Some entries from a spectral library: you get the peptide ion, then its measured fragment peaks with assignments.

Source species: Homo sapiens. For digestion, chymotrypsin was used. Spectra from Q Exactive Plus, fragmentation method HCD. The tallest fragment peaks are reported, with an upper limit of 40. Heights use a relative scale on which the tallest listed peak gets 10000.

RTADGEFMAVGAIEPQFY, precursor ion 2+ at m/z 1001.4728
    101.071(396) [imm Q]
    115.087(889)
    120.081(1594) [imm F]
    136.076(425) [imm Y]
    160.967(376)
    182.081(967) [y1]
    198.123(1170) [int. PQ-CO]
    209.092(429)
    226.118(10000) [int. PQ]
    276.133(363) [int. QF]
    329.149(1281) [y2]
    337.150(2354)
    345.192(454)
    373.186(3203) [int. PQF]
    439.197(667) [y3-H2O]
    444.219(2607) [b4]
    456.224(413)
    457.207(493) [y3]
    484.218(539) [b5-NH3]
    490.218(423) [b9(2+)]
    537.234(1237) [y4-NH3]
    539.752(432) [b10(2+)]
    554.260(7109) [y4]
    568.262(1116) [b11(2+)]
    603.781(422) [b12(2+)]
    630.283(565) [b6]
    683.301(406) [y5]
    777.351(381) [b7]
    908.391(699) [b8]
    951.437(414) [a9]
    979.428(1313) [b9]
    1050.503(1086) [a10]
    1078.495(2029) [b10]
    1135.518(632) [b11]
    1178.559(423) [a12]
    1206.556(1506) [b12]
    1291.644(1288) [a13]
    1319.640(1904) [b13]
    1420.688(1625) [a14]
    1448.683(6685) [b14]
How sure: confident

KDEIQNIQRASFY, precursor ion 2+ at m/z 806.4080
    120.081(3031) [imm F]
    129.102(8683)
    136.076(1331) [imm Y]
    182.081(1533) [y1]
    210.025(2133)
    226.118(2390) [b2-H2O]
    244.129(4302) [b2]
    329.148(2636) [y2]
    355.161(2496) [b3-H2O]
    373.172(2079) [b3]
    458.259(2484) [a4]
    486.256(2151) [b4]
    563.302(1775) [b9(2+)]
    584.822(1191)
    591.819(3438)
    598.823(1781) [b10(2+)]
    614.312(1273) [b5]
    633.335(1351) [b11-H2O(2+)]
    642.337(5395) [b11(2+)]
    643.319(2783) [y5]
    701.874(2446)
    706.868(1562) [b12-H2O(2+)]
    707.364(1687) [b12-NH3(2+)]
    711.327(1226) [b6-NH3]
    715.872(4617) [b12(2+)]
    724.874(1700)
    751.743(1434)
    752.072(1459)
    771.376(5259) [y6]
    797.403(3087) [precursor-H2O(2+)]
    797.897(4413) [precursor-NH3(2+)]
    800.409(1199)
    800.749(1206)
    884.461(3230) [y7]
    998.503(7386) [y8]
    1109.538(2075) [y9-NH3]
    1126.561(10000) [y9]
    1239.644(2995) [y10]
    1368.684(3248) [y11]
    1483.715(4912) [y12]
How sure: confident